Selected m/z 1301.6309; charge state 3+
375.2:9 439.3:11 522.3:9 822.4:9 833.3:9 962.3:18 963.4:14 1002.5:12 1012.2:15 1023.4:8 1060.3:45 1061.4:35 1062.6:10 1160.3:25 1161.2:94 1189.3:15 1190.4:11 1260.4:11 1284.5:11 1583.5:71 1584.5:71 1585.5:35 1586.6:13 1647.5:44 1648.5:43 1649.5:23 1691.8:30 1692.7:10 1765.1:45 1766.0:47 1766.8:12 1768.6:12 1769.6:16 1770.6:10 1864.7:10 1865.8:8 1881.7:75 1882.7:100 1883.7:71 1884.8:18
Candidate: SGLPAPWLSLSGDDSGDLLPGGNLPPEAEPQGANAFPATS [very likely, 90%]
Modified residues: none | Calculated monoisotopic mass: 3901.8646 Da | Precursor mass error: +1.6 ppm | Intensity explained: 52% | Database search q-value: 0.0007 | Protein: IgG receptor FcRn large subunit p51 (Fcgrt, Q61559)
Fragment matches: 1882.7 = b19 iso1; 1881.7 = b19; 1584.5 = y16 iso1; 1583.5 = y16; 1765.1 = b36++; 1060.3 = y11; 1061.4 = y11 iso1; 1691.8 = b35++; 1160.3 = b24++; 1769.6 = b18 iso1; 1189.3 = y12; 1768.6 = b18; 1260.4 = y13; 1190.4 = y12 iso1; 822.4 = b8; 375.2 = y4; 522.3 = y5

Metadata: The specimen is from Mus musculus. Recorded for this sample: strain: C2C12; material: myoblast cells; treatment: APEX-galectin-1 proximity labeling; extract: streptavidin enrichment of biotinylated proteins. Enzymatic digestion was performed using trypsin. Which instrument and fragmentation? Orbitrap Fusion and CID. Low-resolution MS/MS; allow 0.5 m/z on fragment masses.